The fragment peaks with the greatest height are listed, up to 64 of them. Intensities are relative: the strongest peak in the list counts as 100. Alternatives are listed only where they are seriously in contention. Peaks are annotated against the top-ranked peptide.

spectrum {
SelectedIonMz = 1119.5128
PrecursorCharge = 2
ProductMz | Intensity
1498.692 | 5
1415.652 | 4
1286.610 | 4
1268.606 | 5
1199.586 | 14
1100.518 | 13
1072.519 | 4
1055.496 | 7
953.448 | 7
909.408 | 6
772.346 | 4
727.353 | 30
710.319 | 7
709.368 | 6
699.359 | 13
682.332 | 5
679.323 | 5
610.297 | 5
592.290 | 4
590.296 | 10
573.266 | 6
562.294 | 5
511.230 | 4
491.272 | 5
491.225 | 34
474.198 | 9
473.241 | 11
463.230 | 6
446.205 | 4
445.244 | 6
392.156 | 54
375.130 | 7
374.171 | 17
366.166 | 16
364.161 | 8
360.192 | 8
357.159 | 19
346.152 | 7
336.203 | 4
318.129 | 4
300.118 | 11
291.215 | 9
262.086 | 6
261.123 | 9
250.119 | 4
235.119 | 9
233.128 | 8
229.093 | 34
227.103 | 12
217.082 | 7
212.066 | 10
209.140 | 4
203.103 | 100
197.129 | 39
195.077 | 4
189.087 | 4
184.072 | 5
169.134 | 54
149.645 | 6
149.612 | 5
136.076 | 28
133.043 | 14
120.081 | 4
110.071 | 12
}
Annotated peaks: 203.103 y(2) +PS, 366.166 y(3) +Y, 229.093 b(2) +NN, 392.156 b(3) +Y, 491.225 b(4) +V, 590.296 b(5) +V, 727.353 b(6) +H, 953.448 b(8) +PE, 1100.518 b(9) +F, 1199.586 b(10) +V, 1286.610 b(11) +S, 1415.652 b(12) +E, 212.066 b(2)-NH3, 375.130 b(3)-NH3, 474.198 b(4)-NH3, 573.266 b(5)-NH3, 710.319 b(6)-NH3, 1268.606 b(11)-H2O, 1498.692 b(13)-H2O, 364.161 a(3), 463.230 a(4), 699.359 a(6), 1072.519 a(9), 169.134 int PV-CO, 189.087 int SE-CO, 197.129 int PV, 217.082 int SE, 227.103 int PE, 233.128 int YP-CO, 235.119 int HP, 261.123 int YP, 262.086 int TC(+57.02), 300.118 int SET-H2O, 318.129 int SET, 336.203 int VVH, 357.159 int C(+57.02)PV, 360.192 int PVY, 374.171 int PEF, 473.241 int PEFV, 511.230 int HPEF, 110.071 imm H, 120.081 imm F, 133.043 imm C(cam), 136.076 imm Y
Sequence: NNYVVHPEFVSETC(+57.02)PVYPS, confident, 99%
PTMs: carbamidomethylation on C14
Formula: C101H144N24O32S
Bonds covered: 12 of 18
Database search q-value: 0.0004
Taxon: Mus musculus
Measured neutral mass: 2237.011 Da
Stretches of unproven order: P7-E8, T13-V16, P18-S19

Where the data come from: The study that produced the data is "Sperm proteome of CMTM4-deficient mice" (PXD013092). Source species: Mus musculus. Sample conditions: material: sperm; itraq mix: Cmtm4 knockout and wild type. Digestion: trypsin. Spectrometer: Q Exactive.